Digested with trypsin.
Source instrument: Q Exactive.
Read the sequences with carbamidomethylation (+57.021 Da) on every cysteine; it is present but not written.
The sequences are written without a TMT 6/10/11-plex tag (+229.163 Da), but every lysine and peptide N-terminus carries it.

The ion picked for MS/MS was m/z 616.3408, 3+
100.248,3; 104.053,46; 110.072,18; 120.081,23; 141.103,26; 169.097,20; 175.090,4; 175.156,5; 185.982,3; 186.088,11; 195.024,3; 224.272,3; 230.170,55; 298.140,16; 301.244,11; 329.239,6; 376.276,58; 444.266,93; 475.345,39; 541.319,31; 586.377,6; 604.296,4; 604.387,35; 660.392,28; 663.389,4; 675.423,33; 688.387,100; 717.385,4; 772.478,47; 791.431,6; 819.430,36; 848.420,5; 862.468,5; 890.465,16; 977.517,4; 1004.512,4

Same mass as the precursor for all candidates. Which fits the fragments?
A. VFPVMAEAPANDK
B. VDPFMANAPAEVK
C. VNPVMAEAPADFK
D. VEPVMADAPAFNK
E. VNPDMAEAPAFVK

It is B, VDPFMANAPAEVK.

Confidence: 99%
Identified fragments: immonium M at 104.053, immonium F at 120.081, internal AP-CO at 141.103, internal AP at 169.097, internal AN at 186.088, tag ion at 230.170, internal PAE at 298.140, a1 at 301.244, b1 at 329.239, y1 at 376.276, b2 at 444.266, y2 at 475.345, b3 at 541.319, y3-H2O at 586.377, y3 at 604.387, a4 at 660.392, y4 at 675.423, b4 at 688.387, y5 at 772.478, a5 at 791.431, b5 at 819.430, a6 at 862.468, b6 at 890.465, b7 at 1004.512
Another precursor seems to contribute: VCDLMAHMASKE, charge 3, m/z 617.31; its peaks: b3 at 604.296, y4 at 663.389, b4 at 717.385, b5 at 848.420